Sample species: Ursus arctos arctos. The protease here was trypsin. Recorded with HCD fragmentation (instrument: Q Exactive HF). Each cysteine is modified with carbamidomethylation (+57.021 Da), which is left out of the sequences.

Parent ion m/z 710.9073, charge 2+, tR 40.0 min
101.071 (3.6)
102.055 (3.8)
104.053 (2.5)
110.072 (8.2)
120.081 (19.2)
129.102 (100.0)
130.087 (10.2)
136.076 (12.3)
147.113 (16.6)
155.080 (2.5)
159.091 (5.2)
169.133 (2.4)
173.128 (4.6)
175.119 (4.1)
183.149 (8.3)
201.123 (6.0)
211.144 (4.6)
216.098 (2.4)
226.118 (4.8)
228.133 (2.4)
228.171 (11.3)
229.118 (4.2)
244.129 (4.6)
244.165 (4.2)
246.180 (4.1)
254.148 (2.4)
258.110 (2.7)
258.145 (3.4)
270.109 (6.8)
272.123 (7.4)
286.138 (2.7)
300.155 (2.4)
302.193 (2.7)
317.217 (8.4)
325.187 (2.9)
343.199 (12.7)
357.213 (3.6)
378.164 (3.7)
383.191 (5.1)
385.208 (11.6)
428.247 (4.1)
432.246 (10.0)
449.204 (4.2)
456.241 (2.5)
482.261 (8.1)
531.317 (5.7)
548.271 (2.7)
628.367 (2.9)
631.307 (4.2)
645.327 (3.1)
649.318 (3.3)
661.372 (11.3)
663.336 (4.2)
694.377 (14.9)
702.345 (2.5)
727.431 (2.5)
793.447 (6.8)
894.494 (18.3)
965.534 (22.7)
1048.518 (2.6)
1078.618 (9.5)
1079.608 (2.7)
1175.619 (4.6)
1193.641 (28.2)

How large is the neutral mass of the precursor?
Computed: 1419.800 Da. Method: (m/z − 1.00728) × 2.

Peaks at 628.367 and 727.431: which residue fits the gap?
The separation is 99.064, consistent with valine (V) at residue mass 99.068.

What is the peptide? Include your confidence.
VKDLATVYVDAVK (0.99)

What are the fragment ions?
129.102 (y_1-H2O), 130.087 (y_1-NH3), 136.076 (imm. Y), 147.113 (y_1), 173.128 (internal TV-CO), 201.123 (internal TV), 211.144 (b_2-NH3), 228.171 (b_2), 229.118 (internal DL), 244.129 (internal KD), 246.180 (y_2), 286.138 (internal VDA), 300.155 (internal DLA), 317.217 (y_3), 325.187 (b_3-H2O), 343.199 (b_3), 357.213 (internal KDL), 378.164 (internal YVD), 385.208 (internal VDAV), 428.247 (internal KDLA), 432.246 (y_4), 449.204 (internal YVDA), 531.317 (y_5), 628.367 (b_6), 661.372 (y_12²⁺), 694.377 (y_6), 727.431 (b_7), 793.447 (y_7), 894.494 (y_8), 965.534 (y_9), 1078.618 (y_10), 1175.619 (b_11), 1193.641 (y_11)